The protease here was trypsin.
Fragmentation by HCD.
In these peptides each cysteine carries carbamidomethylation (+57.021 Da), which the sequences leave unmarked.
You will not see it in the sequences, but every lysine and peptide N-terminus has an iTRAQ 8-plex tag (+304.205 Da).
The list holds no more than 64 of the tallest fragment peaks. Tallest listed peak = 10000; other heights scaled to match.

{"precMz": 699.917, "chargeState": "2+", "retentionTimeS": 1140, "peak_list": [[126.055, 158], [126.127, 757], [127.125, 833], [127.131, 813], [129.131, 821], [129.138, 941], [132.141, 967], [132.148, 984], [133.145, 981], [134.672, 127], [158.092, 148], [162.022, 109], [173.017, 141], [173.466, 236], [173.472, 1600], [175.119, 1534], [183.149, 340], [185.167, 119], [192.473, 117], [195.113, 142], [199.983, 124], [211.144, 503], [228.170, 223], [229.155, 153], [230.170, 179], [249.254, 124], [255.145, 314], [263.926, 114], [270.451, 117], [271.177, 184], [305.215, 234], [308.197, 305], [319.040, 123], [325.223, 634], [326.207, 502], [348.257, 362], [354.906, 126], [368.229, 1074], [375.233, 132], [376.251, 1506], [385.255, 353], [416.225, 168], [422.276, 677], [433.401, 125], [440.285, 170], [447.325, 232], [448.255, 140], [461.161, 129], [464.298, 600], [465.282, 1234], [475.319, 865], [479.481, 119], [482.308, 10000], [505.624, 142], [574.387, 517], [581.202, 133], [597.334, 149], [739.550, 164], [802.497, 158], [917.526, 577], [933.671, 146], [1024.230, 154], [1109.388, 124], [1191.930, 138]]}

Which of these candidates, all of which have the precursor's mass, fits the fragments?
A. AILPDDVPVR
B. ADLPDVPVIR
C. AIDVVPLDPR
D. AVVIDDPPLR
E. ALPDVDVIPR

D; AVVIDDPPLR.

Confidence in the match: 99%
Peak labels: 158.092 y(1)-NH3, 175.119 y(1), 183.149 PL-CO internal, 195.113 PP internal, 211.144 PL internal, 271.177 y(2)-NH3, 305.215 whole tag, 308.197 PPL internal, 348.257 a(1), 368.229 y(3)-NH3, 376.251 b(1), 385.255 y(3), 447.325 a(2), 464.298 y(4)-H2O, 465.282 y(4)-NH3, 475.319 b(2), 482.308 y(4), 574.387 b(3), 597.334 y(5), 802.497 b(5), 917.526 b(6)